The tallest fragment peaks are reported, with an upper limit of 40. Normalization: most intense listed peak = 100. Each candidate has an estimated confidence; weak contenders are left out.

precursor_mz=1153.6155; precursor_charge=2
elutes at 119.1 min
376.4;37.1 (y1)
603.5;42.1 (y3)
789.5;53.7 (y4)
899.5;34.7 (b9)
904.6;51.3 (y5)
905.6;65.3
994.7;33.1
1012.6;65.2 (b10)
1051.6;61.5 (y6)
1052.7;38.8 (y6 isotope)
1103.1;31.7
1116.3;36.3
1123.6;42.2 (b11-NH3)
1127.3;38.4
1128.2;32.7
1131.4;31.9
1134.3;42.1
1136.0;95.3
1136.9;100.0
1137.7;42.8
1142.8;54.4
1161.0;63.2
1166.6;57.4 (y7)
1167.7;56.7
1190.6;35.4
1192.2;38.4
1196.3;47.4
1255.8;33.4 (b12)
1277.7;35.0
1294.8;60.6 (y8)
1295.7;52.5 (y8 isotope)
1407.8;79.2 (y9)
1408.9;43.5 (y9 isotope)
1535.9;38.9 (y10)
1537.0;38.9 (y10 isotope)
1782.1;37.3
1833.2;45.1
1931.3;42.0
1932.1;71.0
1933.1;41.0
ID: EIVAISSAQLQDFDWQVK[TMT6plex] (prob. 99%)
Monoisotopic mass: 2305.2157 Da | Explained intensity: 43% | Cleavages seen: 9 of 17 | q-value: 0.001 | Organism: Homo sapiens | Precursor neutral mass: 2305.216 Da | Residues the ladder does not order: E1-A8, Q16-V17

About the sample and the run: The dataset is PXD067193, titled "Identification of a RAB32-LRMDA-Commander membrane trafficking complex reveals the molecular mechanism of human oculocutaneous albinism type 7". Organism(s): Homo sapiens. The study identifies LRMDA as a Commander (Retriever) binding protein that links Commander to RAB32, and tests its role in melanosome biogenesis and oculocutaneous albinism type 7. GFP-trap interactomes of GFP-LRMDA (wild type and point mutants) versus GFP in RPE1-hTERT cells, and of GFP-VPS26C in MNT1 melanocytes, were quantified with TMT multiplexed proteomics. Conditions of this sample: material: GFP-trap pulldown from cultured cells; treatment: GFP-trap pull-down; method: TMT 10plex, high-pH fractionated, SPS-MS3, Proteome Discoverer result file. The enzyme used for digestion was trypsin. The experiment used CID for fragmentation. Expect fragment mass errors of up to 0.5 m/z.